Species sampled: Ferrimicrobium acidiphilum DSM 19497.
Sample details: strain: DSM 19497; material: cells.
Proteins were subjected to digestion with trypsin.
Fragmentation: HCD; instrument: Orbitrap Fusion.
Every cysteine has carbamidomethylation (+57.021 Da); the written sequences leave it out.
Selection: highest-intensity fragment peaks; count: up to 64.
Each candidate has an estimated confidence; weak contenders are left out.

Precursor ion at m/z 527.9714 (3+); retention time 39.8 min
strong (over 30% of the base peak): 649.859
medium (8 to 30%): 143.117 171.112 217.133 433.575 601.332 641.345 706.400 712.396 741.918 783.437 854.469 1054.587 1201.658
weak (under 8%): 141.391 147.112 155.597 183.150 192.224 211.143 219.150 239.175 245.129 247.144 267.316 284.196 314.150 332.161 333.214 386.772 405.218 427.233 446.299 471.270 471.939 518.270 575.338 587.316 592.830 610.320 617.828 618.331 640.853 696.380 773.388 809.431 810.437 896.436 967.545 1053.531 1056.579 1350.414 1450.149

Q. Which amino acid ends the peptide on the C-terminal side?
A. K, that is, lysine.

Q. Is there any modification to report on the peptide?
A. No modifications to list.

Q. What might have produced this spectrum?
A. VALPFSLAAHELSVK
Probability correct: 0.99

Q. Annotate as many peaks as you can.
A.
143.117 → a2
147.112 → y1
171.112 → b2
183.150 → int(LP-CO)
211.143 → int(LP)
217.133 → int(PF-CO)
245.129 → int(PF)
284.196 → b3
314.150 → int(PFS-H2O)
332.161 → int(PFS)
333.214 → y3
433.575 → y12+++
446.299 → y4
471.270 → y13+++
575.338 → y5
587.316 → int(PFSLAA)
601.332 → y11++
640.853 → y12-H2O++
641.345 → y12-NH3++
649.859 → y12++
706.400 → y13++
712.396 → y6
741.918 → y14++
783.437 → y7
854.469 → y8
967.545 → y9
1054.587 → y10
1201.658 → y11